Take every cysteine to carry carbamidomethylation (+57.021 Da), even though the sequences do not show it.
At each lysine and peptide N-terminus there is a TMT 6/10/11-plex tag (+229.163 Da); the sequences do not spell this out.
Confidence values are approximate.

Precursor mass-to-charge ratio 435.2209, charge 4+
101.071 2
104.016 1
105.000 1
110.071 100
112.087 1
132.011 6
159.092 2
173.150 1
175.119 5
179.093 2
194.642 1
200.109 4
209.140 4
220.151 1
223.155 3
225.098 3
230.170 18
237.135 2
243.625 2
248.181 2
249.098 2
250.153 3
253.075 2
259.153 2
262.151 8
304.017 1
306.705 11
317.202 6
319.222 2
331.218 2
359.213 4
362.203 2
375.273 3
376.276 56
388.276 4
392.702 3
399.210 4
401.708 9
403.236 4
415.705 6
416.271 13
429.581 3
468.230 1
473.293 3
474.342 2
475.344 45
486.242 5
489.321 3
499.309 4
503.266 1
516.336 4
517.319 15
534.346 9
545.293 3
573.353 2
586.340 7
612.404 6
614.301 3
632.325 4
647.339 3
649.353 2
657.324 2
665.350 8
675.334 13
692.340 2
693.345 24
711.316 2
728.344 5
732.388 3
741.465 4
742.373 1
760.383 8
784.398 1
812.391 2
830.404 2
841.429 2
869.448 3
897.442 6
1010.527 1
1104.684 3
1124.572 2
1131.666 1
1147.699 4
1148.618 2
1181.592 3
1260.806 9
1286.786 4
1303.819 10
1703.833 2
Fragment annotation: 101.07 = imm. Q, 110.07 = imm. H, 112.09 = imm. R-NH3, 159.09 = imm. W, 175.12 = y1, 200.11 = y3^2, 230.17 = tag ion, 243.63 = y4^2, 262.15 = y2, 331.22 = a1, 359.21 = b1, 399.21 = y3, 468.23 = y4-H2O, 486.24 = y4, 545.29 = b2, 614.30 = y6, 632.33 = b3, 711.32 = y7-NH3, 728.34 = y7, 732.39 = a4, 742.37 = b4-H2O, 760.38 = b4, 841.43 = y8, 869.45 = a5, 897.44 = b5, 1010.53 = b6, 1124.57 = b7, 1181.59 = b8
Assignment: EWSQHINGASHSR (99%)
Modifications: only the fixed ones
Theoretical neutral mass: 1736.8546 Da
Cleavages seen: 12 of 12
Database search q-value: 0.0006
Protein's organism: Homo sapiens

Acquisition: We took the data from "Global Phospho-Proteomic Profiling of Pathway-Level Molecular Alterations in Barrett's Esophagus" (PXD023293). In terms of species, the sample is from Homo sapiens. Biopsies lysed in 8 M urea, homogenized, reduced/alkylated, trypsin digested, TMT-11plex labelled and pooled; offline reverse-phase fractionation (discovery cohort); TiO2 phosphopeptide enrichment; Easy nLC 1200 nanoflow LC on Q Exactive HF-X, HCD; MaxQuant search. Recorded for this sample: material: esophageal biopsy; multiplexed: Barrett's esophagus, paired adjacent normal and non-Barrett's control biopsies. Proteins were digested with trypsin. Instrument: Q Exactive HF-X. Where isotope peaks gave a fragment's charge, it was converted to its singly charged m/z.